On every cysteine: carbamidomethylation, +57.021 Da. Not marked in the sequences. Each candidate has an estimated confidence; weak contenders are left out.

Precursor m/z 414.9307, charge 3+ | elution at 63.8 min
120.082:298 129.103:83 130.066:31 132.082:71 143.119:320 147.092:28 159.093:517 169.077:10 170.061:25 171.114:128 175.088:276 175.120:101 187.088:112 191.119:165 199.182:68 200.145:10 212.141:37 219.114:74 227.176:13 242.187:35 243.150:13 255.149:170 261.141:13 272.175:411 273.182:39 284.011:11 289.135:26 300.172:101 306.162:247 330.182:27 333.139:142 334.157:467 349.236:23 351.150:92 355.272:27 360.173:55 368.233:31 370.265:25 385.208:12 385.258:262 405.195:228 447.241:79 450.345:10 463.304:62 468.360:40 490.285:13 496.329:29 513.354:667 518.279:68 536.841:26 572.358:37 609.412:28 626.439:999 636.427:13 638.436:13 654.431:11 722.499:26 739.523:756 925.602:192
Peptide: VAFWIIKLPR
Probability: 99%
Not ruled out: n/a
Formula: C63H99N15O11
Share of listed intensity explained: 85%
Backbone bonds with an ion: 9 of 9
Protein: Dickkopf-like protein 1 (DKKL1, Q9UK85)
Observed mass: 1241.770 Da
What each peak is: 120.082 immonium F; 143.119 a2; 159.093 immonium W; 171.114 b2; 175.120 y1; 191.119 internal AF-CO; 199.182 internal II-CO; 219.114 internal AF; 227.176 internal II; 242.187 internal IK; 255.149 y2-NH3; 272.175 y2; 300.172 b3-H2O; 306.162 internal FW-CO; 334.157 internal FW; 355.272 internal IIK; 368.233 y3-NH3; 370.265 y6++; 385.258 y3; 405.195 internal AFW; 447.241 internal FWI; 463.304 y7++; 468.360 internal IIKL; 496.329 y4-NH3; 513.354 y4; 518.279 internal AFWI; 536.841 y8++; 572.358 y9++; 609.412 y5-NH3; 626.439 y5; 722.499 y6-NH3; 739.523 y6; 925.602 y7

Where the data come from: Sample species: Homo sapiens. Proteolytic enzyme: trypsin. Spectra were acquired by HCD fragmentation.